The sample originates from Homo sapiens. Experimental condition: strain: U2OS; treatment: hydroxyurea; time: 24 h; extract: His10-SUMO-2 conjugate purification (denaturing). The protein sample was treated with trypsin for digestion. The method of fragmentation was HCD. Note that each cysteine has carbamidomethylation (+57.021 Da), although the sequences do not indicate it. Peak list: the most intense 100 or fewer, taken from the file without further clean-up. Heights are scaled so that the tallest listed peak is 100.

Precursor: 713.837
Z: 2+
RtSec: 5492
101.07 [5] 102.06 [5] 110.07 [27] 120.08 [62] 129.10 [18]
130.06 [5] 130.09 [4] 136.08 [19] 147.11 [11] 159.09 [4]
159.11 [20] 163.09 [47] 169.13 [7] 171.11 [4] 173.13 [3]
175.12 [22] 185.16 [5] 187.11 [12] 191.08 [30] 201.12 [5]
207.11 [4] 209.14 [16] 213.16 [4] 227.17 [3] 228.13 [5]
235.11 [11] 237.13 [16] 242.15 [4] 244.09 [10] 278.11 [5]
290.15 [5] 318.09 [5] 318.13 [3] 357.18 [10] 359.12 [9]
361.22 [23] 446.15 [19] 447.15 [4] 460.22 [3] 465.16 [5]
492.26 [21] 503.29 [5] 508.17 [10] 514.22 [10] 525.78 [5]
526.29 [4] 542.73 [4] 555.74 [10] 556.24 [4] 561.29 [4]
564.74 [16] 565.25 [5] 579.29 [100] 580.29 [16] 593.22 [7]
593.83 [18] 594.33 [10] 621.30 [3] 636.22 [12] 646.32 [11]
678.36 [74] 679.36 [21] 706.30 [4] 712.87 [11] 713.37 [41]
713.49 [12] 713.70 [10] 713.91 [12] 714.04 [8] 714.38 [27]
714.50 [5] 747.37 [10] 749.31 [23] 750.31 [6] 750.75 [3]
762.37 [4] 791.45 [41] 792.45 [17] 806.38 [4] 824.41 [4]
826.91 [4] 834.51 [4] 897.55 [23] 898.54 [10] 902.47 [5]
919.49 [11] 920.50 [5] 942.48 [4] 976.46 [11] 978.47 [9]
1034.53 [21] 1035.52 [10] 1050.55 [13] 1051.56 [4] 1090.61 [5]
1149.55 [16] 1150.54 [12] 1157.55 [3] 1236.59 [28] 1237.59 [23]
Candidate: [+43.0058]-FSDDQLVSMSVR [0.99]
Modifications: carbamylation on the N-terminus; Calculated monoisotopic mass: 1425.6558 Da; Share of listed intensity explained: 55%; Neutral mass: 1425.659 Da; Order not fixed by the main ion series: S10-V11
Assignments: imm Q at 101.07, imm F at 120.08, internal-VS-CO at 159.11, a1 at 163.09, y1 at 175.12, internal-LV-CO at 185.16, internal-VS at 187.11, b1 at 191.08, internal-LV at 213.16, internal-QL at 242.15, internal-DQ at 244.09, b2 at 278.11, internal-SDD at 318.09, internal-DQL at 357.18, internal-DDQ at 359.12, y3 at 361.22, internal-SDDQ at 446.15, internal-SDDQ M+1 at 447.15, y4 at 492.26, b4 at 508.17, y5 at 579.29, y5 M+1 at 580.29, b5 at 636.22, y6 at 678.36, y6 M+1 at 679.36, b6 at 749.31, b6 M+1 at 750.31, y7 at 791.45, y7 M+1 at 792.45, y8-NH3 at 902.47, y9 at 1034.53, y10 at 1149.55, y11 at 1236.59, y11 M+1 at 1237.59